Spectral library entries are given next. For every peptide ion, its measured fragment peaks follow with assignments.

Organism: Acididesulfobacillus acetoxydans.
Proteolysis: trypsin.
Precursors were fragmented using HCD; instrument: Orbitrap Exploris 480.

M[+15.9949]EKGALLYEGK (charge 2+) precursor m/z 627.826
102.056 <10%> (immonium E)
129.103 <93%> (y1-18)
136.077 <30%> (immonium Y)
147.114 <28%> (y1)
175.120 <11%>
186.124 <18%> (y2-18)
204.135 <100%> (y2)
244.166 <11%>
249.092 <26%> (a2)
277.086 <22%> (b2)
315.167 <35%> (y3-18)
333.178 <41%> (y3)
383.205 <18%>
400.232 <30%>
402.237 <16%>
403.238 <28%>
489.787 <30%> (y9^2+)
490.278 <11%>
496.243 <34%> (y4)
496.322 <10%>
543.281 <16%>
565.318 <17%>
582.324 <14%> (b6-64)
595.829 <63%> (prec-64^2+)
609.333 <36%> (y5)
610.349 <13%>
611.341 <10%>
618.822 <10%> (prec-18^2+)
619.334 <12%>
646.328 <21%> (b6)
678.111 <14%>
695.407 <10%>
722.409 <18%> (y6)
759.409 <47%> (b7)
793.445 <13%> (y7)
850.471 <79%> (y8)
922.473 <19%> (b8)
978.569 <41%> (y9)
1011.552 <13%>
1051.522 <22%> (b9)
Match probability: 99%

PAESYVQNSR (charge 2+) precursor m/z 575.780
109.166 <4%>
110.072 <4%>
117.059 <4%>
129.103 <13%>
136.078 <4%> (immonium Y)
141.103 <64%> (a2)
147.114 <4%>
169.098 <71%> (b2)
175.120 <8%> (y1)
186.089 <6%>
201.087 <5%> (int. AE)
244.167 <25%>
262.153 <4%> (y2)
270.147 <4%> (a3)
288.121 <4%> (int. AES)
298.142 <34%> (b3)
355.201 <6%>
376.195 <9%> (y3)
385.174 <8%> (b4)
401.183 <4%>
487.227 <5%> (y4-17)
504.255 <31%> (y4)
520.247 <7%> (a5)
543.285 <5%>
548.237 <10%> (b5)
557.296 <4%>
558.276 <4%>
566.782 <7%>
603.325 <48%> (y5)
628.675 <4%>
766.388 <34%> (y6)
823.396 <4%>
835.420 <4%>
836.402 <4%> (y7-17)
853.420 <89%> (y7)
923.477 <4%>
964.466 <9%>
982.463 <100%> (y8)
1035.496 <6%> (y9-18)
1053.501 <88%> (y9)
Match probability: 99%

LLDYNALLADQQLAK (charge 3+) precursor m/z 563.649
102.056 <5%>
102.470 <4%>
110.072 <6%>
120.081 <31%>
129.103 <17%> (y1-18)
147.113 <8%> (y1)
175.120 <9%>
178.015 <4%>
191.119 <5%>
199.183 <15%> (a2)
203.103 <5%>
215.142 <6%>
217.138 <4%>
227.177 <7%> (b2)
373.500 <5%>
401.708 <14%>
450.234 <100%>
577.267 <7%>
587.358 <8%> (y5)
629.305 <17%>
690.350 <9%> (b6)
700.343 <10%>
702.371 <6%> (y6)
723.906 <17%>
724.894 <8%>
725.348 <6%>
745.363 <5%>
773.418 <16%> (y7)
789.429 <8%>
802.412 <17%>
841.448 <5%>
847.430 <5%>
850.376 <5%>
886.512 <13%> (y8)
899.455 <23%>
1709.409 <6%>
Match probability: 99%

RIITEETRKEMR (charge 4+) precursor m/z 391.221
102.055 <37%> (immonium E)
104.054 <12%> (immonium M)
106.050 <9%>
112.087 <9%> (immonium R-17)
120.081 <42%>
129.103 <50%>
147.114 <14%>
157.110 <14%> (y1-18)
167.082 <22%>
175.120 <27%> (y1)
242.199 <23%> (a2)
270.193 <90%> (b2)
306.160 <36%> (y2)
324.188 <9%>
354.181 <15%>
355.286 <22%> (a3)
360.210 <19%>
382.213 <16%>
383.277 <61%> (b3)
386.969 <23%>
409.220 <12%>
410.728 <50%> (y6^2+)
413.208 <8%>
466.245 <15%> (y7-18^2+)
466.317 <16%> (b4-18)
473.783 <16%>
475.251 <87%> (y7^2+)
481.728 <11%>
484.324 <15%> (b4)
513.732 <9%>
522.247 <9%>
530.768 <39%> (y8-18^2+)
539.771 <100%> (y8^2+)
549.250 <13%>
563.295 <12%> (y4)
581.294 <15%> (y9-18^2+)
590.297 <77%> (y9^2+)
633.330 <11%>
646.348 <9%>
649.304 <10%>
Match probability: 99%